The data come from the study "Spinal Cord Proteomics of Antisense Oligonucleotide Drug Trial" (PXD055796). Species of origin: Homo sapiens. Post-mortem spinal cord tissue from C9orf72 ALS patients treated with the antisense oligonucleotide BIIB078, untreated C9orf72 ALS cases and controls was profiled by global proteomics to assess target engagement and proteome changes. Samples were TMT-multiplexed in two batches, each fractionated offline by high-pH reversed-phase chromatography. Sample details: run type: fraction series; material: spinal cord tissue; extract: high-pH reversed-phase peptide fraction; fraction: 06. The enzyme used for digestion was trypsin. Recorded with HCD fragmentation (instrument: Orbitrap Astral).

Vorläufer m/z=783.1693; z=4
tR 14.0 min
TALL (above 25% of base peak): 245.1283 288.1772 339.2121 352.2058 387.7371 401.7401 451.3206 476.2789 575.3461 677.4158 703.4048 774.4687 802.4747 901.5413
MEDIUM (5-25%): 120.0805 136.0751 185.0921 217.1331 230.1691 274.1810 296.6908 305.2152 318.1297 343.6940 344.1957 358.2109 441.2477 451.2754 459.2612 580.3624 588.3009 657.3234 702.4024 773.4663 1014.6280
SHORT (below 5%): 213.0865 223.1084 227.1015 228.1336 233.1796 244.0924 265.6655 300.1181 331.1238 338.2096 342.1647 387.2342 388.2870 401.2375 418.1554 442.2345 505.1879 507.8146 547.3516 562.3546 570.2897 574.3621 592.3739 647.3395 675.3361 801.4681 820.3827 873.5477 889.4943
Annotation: 451.3206 is y(1) +K[TMTpro], 580.3624 is y(2) +E, 677.4158 is y(3) +P, 339.2121 is y(3)²⁺, 774.4687 is y(4) +P, 387.7371 is y(4)²⁺, 889.4943 is y(5) +D, 476.2789 is b(2) +[TMTpro]-GN, 575.3461 is b(3) +V, 703.4048 is b(4) +Q, 802.4747 is b(5) +V, 901.5413 is b(6) +V, 1014.6280 is b(7) +I, 562.3546 is y(2)-H2O, 547.3516 is a(3), 873.5477 is a(6), 185.0921 is int. DP-CO, 213.0865 is int. DP, 217.1331 is int. PF-CO, 227.1015 is int. PE, 228.1336 is int. VQ, 244.0924 is int. QD, 245.1283 is int. PF, 300.1181 is int. TES-H2O, 318.1297 is int. TES, 331.1238 is int. SQD, 358.2109 is int. IPF, 418.1554 is int. SSQD, 441.2477 is int. NVQV, 459.2612 is int. PFLT, 588.3009 is int. PFLTE, 675.3361 is int. PFLTES, 120.0805 is Imm-F, 136.0751 is Imm-Y, 305.2152 is tag ion
Top hit: [TMTpro]-GNVQVVIPFLTESYSSSQDPPEK[TMTpro] 0.99
Mods: a TMTpro tag on the N-terminus and a TMTpro tag on K23
Theoretical neutral mass: 3128.6527 Da
Backbone bonds with an ion: 11 of 22
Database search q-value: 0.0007
Protein: Ubiquitin-like modifier-activating enzyme 1 (UBA1, P22314)
Residues the ladder does not order: G1-N2, P8-Q18